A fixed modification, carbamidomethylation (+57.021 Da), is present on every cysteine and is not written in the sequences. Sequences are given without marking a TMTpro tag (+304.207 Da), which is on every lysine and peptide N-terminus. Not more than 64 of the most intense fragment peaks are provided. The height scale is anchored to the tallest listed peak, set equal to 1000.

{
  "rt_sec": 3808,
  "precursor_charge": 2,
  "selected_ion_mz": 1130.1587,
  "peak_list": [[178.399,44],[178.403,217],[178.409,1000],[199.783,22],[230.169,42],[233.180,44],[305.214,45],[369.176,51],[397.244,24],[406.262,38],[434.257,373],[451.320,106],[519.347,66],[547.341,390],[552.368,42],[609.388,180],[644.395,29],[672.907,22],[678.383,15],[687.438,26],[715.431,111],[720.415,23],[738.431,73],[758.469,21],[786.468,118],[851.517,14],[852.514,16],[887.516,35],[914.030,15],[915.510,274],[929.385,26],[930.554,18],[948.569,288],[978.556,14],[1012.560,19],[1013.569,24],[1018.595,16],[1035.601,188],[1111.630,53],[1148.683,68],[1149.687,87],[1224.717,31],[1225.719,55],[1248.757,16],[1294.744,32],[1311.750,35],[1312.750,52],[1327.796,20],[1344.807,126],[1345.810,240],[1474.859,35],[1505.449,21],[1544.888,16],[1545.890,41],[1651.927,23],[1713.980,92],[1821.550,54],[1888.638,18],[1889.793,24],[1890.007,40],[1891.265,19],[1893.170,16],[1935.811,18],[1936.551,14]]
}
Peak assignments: y1 at 451.320, y2 at 552.368, y3 at 609.388, y4 at 738.431, y5 at 851.517, y6 at 948.569, y7 at 1035.601, y8 at 1148.683, y10 at 1344.807, y10^2+ at 672.907, y12 at 1544.888, b1 at 434.257, b2 at 547.341, b3 at 644.395, b4 at 715.431, b5 at 786.468, b6 at 915.510, b7 at 1012.560, b8 at 1111.630, b9 at 1224.717, b10 at 1311.750, y4-H2O at 720.415, y6-H2O at 930.554, a1 at 406.262, a2 at 519.347, a4 at 687.438, a5 at 758.469, a6 at 887.516, int(PAAE) at 369.176, int(PVLS) at 397.244, cleaved tag at 305.214, b7 13C at 1013.569, y8 13C at 1149.687, b10 13C at 1312.750
Sequence: ELPAAEPVLSPLEGTK [99%]
PTMs: only the fixed ones; Calculated monoisotopic mass: 2258.3019 Da; Mass error: +0.4 ppm; Species: Homo sapiens; Residues whose order the peaks leave open: none

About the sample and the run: Material from Homo sapiens was analysed. Proteins were proteolysed with trypsin. Mass spectrometer: Orbitrap Fusion Lumos. Fragmentation method: HCD.